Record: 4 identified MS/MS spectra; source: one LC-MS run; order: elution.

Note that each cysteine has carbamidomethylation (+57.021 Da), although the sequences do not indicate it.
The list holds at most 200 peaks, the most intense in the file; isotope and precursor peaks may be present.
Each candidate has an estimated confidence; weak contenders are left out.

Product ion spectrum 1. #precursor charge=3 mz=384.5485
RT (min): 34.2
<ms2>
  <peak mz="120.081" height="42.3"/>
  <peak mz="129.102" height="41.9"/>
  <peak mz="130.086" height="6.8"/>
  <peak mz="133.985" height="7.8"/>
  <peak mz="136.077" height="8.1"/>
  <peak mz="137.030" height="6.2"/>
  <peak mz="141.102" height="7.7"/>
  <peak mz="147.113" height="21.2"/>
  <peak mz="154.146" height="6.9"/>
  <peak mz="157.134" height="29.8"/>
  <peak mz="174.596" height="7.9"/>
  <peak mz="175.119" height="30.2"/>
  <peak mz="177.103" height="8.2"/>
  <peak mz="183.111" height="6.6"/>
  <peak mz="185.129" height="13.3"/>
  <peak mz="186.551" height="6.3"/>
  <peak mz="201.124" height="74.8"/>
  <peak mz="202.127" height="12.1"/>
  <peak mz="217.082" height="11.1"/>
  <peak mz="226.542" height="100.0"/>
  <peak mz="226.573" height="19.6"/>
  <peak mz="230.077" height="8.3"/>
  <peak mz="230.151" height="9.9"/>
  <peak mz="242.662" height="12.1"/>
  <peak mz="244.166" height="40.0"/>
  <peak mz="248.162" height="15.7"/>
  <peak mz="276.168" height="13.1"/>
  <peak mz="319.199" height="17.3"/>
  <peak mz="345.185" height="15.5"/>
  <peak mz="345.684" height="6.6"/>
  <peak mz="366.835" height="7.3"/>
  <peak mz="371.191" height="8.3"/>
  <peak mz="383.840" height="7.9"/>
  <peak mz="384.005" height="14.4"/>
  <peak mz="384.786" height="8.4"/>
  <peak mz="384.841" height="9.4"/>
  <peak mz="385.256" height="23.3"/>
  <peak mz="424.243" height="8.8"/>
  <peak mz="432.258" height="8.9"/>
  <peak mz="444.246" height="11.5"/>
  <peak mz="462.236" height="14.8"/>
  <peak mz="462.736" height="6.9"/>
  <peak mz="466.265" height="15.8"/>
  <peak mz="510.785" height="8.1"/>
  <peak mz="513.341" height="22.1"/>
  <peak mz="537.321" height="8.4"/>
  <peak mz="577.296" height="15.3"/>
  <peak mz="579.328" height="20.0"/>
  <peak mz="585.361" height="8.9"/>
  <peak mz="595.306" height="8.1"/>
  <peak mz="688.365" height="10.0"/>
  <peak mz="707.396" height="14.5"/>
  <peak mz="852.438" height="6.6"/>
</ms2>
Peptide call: TKDVLEFATK, 99%
Molecular formula: C52H86N12O17
Fragment matches: 147.113 y1, 248.162 y2, 319.199 y3, 466.265 y4, 595.306 y5, 230.151 b2, 444.246 b4, 129.102 y1-H2O, 130.086 y1-NH3, 577.296 y5-H2O, 120.081 imm. F

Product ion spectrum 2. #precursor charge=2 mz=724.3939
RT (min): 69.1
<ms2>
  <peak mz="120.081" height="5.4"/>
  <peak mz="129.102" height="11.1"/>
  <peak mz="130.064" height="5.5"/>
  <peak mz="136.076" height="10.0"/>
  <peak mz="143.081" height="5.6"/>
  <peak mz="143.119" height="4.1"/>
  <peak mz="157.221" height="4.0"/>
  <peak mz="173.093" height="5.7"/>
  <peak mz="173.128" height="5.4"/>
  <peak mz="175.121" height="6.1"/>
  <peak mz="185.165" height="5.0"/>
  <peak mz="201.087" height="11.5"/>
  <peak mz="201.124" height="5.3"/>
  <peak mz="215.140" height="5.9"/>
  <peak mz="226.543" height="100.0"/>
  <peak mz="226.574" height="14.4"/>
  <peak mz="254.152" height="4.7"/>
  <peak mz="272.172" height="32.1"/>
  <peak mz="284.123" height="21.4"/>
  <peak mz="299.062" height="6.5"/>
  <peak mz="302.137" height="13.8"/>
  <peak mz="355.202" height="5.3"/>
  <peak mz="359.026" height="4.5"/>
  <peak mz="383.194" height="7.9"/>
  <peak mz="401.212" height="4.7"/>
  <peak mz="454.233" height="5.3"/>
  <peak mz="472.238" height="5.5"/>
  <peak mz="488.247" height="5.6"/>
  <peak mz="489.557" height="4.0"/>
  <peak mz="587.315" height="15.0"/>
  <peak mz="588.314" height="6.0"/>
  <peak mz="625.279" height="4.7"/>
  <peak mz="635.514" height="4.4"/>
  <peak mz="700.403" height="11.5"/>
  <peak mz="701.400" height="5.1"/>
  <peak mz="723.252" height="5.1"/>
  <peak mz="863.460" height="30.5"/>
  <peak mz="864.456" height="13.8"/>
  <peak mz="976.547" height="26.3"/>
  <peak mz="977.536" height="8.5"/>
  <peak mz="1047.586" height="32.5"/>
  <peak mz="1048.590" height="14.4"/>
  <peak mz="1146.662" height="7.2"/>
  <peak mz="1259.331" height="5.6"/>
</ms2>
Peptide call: AETVALYLVSEPR, 99%
Molecular formula: C65H106N16O21
Fragment matches: 175.121 y1, 272.172 y2, 401.212 y3, 488.247 y4, 587.315 y5, 700.403 y6, 863.460 y7, 976.547 y8, 1146.662 y10, 201.087 b2, 302.137 b3, 472.238 b5, 1047.586 b10, 284.123 b3-H2O, 383.194 b4-H2O, 454.233 b5-H2O, 173.093 a2, 173.128 internal TV-CO, 201.124 internal TV, 136.076 imm. Y, 588.314 y5 iso1, 701.400 y6 iso1, 864.456 y7 iso1, 1048.590 b10 iso1

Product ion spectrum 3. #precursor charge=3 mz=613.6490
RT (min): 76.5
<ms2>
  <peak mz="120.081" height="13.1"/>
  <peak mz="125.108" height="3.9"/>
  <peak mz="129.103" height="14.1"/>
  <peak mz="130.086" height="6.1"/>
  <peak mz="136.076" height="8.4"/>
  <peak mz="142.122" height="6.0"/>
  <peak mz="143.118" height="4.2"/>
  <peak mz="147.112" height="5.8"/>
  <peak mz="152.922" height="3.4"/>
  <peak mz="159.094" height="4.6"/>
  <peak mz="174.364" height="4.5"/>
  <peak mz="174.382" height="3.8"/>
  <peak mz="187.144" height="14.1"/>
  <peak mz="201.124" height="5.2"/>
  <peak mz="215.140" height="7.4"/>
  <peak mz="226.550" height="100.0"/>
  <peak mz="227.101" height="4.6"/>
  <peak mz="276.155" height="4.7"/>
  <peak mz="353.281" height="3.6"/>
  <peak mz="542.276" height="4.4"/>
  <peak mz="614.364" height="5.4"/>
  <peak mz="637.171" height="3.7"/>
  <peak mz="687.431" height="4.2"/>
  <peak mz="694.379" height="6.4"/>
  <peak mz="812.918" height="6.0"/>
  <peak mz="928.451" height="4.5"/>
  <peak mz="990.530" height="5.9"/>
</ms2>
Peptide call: LTPEQKDWFSFALEK, 90%
Molecular formula: C87H127N19O25
Fragment matches: 147.112 y1, 276.155 y2, 694.379 y6, 812.918 y13²⁺, 542.276 y13³⁺, 215.140 b2, 129.103 y1-H2O, 130.086 y1-NH3, 187.144 a2, 120.081 imm. F, 159.094 imm. W

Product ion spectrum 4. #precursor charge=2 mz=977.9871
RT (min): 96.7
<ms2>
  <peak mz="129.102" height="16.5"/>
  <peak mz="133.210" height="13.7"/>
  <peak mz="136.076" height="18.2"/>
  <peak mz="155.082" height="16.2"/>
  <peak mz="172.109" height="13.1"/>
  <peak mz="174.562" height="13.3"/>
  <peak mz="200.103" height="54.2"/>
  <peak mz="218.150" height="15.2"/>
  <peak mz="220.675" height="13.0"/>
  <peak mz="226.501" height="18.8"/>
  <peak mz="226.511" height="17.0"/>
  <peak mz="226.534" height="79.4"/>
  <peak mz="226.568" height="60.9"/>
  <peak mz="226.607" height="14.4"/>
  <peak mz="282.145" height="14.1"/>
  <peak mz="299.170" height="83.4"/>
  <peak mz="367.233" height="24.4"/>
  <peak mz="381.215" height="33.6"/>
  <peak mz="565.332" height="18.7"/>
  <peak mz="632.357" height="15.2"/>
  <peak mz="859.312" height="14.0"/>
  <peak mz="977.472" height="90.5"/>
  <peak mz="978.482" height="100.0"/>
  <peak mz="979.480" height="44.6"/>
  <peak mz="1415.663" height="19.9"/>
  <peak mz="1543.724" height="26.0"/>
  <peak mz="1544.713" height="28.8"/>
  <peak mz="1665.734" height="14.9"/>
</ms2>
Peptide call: QAVIEEYAEEIDALYAK, 90%
Molecular formula: C88H135N19O31
Fragment matches: 218.150 y2, 381.215 y3, 565.332 y5, 1543.724 y13, 200.103 b2, 299.170 b3, 129.102 y1-H2O, 282.145 b3-NH3, 172.109 a2, 136.076 imm. Y

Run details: The sample derives from Fomitopsis pinicola. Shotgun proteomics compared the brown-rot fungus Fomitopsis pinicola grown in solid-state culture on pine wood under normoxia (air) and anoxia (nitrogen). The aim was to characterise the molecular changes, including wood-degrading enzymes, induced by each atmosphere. Proteins run briefly into SDS-PAGE, excised as a single band, trypsin digested; peptides analysed by LC-MS/MS on an Orbitrap (Q-Exactive HF / Exploris 480). The digesting enzyme was trypsin. The experiment used Orbitrap Exploris 480 as its mass spectrometer.